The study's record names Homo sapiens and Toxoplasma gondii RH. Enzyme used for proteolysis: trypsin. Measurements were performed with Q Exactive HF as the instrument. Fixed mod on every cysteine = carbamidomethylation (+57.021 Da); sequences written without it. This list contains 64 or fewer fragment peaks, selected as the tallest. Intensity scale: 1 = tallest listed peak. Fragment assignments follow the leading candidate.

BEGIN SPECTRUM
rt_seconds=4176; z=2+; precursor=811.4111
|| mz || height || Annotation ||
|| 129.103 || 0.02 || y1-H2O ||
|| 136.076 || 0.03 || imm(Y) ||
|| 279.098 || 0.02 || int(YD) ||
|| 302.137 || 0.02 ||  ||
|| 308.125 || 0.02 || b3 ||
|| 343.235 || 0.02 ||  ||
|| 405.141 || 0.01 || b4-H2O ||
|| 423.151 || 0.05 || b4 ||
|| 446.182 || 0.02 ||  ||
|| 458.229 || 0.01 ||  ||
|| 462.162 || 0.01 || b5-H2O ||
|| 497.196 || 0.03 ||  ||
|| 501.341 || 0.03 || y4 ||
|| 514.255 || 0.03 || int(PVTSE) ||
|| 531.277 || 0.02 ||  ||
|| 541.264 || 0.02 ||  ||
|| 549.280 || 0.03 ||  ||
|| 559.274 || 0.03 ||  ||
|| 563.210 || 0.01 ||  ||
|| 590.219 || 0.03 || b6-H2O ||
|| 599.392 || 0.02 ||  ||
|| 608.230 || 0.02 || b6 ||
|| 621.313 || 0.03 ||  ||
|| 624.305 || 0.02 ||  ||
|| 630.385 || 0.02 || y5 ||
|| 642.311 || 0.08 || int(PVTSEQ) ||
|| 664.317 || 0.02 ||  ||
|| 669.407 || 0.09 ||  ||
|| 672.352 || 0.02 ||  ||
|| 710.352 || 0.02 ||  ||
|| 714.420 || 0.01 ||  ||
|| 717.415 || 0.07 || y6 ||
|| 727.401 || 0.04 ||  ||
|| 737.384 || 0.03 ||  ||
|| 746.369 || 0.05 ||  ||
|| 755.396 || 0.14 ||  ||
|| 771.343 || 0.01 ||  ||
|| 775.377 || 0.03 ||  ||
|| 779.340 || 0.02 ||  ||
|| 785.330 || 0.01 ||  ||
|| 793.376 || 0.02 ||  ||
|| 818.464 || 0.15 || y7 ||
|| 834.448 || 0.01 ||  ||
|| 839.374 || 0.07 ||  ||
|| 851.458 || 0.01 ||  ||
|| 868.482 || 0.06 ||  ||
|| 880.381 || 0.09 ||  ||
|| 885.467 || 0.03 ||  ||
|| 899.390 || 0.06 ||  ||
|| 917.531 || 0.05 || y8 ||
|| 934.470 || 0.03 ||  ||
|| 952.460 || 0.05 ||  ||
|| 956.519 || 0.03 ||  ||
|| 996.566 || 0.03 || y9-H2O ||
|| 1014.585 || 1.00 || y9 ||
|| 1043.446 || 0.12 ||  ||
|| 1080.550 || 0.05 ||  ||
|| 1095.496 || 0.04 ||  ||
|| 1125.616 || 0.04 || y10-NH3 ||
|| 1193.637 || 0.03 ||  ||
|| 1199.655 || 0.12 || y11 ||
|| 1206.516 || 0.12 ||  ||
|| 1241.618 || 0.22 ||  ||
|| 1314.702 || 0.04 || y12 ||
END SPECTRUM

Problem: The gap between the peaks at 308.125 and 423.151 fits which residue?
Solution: The gap is 115.026, which matches aspartate (D), residue mass 115.027.

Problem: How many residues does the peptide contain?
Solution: Residues: 15.

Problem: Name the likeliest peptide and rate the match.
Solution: SGYDGQPVTSEQLIK
Conf.: 0.99

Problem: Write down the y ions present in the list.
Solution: y4, y5, y6, y7, y8, y9, y11 and y12.